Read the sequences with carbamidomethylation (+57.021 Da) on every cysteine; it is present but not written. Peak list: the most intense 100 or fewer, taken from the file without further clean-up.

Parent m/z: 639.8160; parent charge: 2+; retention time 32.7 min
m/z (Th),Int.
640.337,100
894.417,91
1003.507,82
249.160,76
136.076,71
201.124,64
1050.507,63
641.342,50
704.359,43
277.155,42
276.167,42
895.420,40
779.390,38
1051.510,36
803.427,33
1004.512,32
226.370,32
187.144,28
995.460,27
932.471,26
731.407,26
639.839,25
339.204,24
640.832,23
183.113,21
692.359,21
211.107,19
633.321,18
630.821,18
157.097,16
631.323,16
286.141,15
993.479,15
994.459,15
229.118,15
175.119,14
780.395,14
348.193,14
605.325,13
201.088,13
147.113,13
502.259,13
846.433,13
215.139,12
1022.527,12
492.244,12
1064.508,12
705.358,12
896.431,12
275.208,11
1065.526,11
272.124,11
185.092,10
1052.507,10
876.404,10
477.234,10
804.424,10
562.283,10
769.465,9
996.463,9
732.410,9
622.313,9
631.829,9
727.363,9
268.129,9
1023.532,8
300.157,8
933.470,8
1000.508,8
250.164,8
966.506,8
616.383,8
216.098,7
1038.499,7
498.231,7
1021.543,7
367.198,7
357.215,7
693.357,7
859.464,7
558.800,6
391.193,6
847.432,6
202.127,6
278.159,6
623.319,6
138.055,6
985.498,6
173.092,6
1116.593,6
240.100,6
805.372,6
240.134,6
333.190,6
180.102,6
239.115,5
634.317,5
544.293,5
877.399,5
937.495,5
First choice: EVGVDSSLTDTR, secure
Formula: C51H87N15O23 | Calculated mass: 1277.6099 Da | Matched intensity: 32% | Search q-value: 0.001 | Protein's organism: Homo sapiens
Fragment matches: y1 (175.119), a2 (201.124), a2 isotope (202.127), b2-H2O (211.107), b2 (229.118), b3-H2O (268.129), int(GVD) (272.124), y2 (276.167), b3 (286.141), b4-H2O (367.198), y3 (391.193), y4 (492.244), y5 (605.325), y6 (692.359), y6 isotope (693.357), y7 (779.390), y7 isotope (780.395), y8-H2O (876.404), y8-H2O isotope (877.399), y8 (894.417), y8 isotope (895.420), y8 2nd isotope (896.431), y9 (993.479), y10 (1050.507), y10 isotope (1051.510), y10 2nd isotope (1052.507)

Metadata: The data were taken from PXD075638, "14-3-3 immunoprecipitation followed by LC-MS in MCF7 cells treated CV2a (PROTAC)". Sample organism: Homo sapiens. Conditions of this sample: strain: MCF7; material: cells; extract: pan-14-3-3 immunoprecipitation. Cleavage enzyme: trypsin. Acquired on Orbitrap Exploris 480 with HCD.